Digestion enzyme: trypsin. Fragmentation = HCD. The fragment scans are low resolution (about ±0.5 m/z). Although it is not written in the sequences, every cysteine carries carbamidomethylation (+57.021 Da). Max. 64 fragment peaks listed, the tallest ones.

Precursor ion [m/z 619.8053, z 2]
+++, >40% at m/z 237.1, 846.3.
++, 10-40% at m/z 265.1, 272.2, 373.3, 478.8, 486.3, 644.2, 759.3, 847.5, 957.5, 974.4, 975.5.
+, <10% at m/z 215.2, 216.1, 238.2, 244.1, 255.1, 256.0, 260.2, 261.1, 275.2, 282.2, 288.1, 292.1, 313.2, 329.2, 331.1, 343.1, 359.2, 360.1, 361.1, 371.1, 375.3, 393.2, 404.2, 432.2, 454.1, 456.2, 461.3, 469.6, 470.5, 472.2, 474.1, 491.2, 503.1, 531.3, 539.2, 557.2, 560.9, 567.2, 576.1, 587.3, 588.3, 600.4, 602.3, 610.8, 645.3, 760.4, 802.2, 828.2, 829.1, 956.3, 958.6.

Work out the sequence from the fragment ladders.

In neutral form, the 2+ precursor at m/z 619.8053 has a mass of 1237.596 Da.

Starting from water plus a proton (19.018), the y series reads from the C-terminus:
y2 272.2: +253.2 = tentatively P + R, order unknown
y3 373.3: +101.1 = T
y4 486.3: +113.0 = L/I
y5 587.3: +101.0 = T
y6 644.2: +56.9 = G
y7 759.3: +115.1 = D
y8 846.3: +87.0 = S
y9 974.4: +128.1 = K/Q
MH+ - last y ion: 264.2 = tentatively T + Y, order unknown

b ladder, read from the N-terminal end, beginning with a proton (1.007):
b2 265.1: +264.1 = tentatively T + Y, order unknown
b3 393.2: +128.1 = K/Q

Putting the steps together: [gap 264.1](K/Q)SDGTLT[gap 253.2]. This is not a full sequence. L = Leu or Ile.

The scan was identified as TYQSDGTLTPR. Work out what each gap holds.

TY weighs 264.111, for the gap of 264.1.
PR weighs 253.154, for the gap of 253.2.
Peptide mass: 1237.594 Da (calculated).

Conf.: 99%
Peak labels: 237.1 is a(2)+ | 255.1 is y(2)-NH3+ | 265.1 is b(2)+ | 272.2 is y(2)+ | 373.3 is y(3)+ | 393.2 is b(3)+ | 478.8 is y(9)-H2O++ | 486.3 is y(4)+ | 567.2 is a(5)+ | 587.3 is y(5)+ | 644.2 is y(6)+ | 645.3 is y(6)+ iso1 | 759.3 is y(7)+ | 760.4 is y(7)+ iso1 | 846.3 is y(8)+ | 847.5 is y(8)+ iso1 | 956.3 is y(9)-H2O+ | 974.4 is y(9)+ | 975.5 is y(9)+ iso1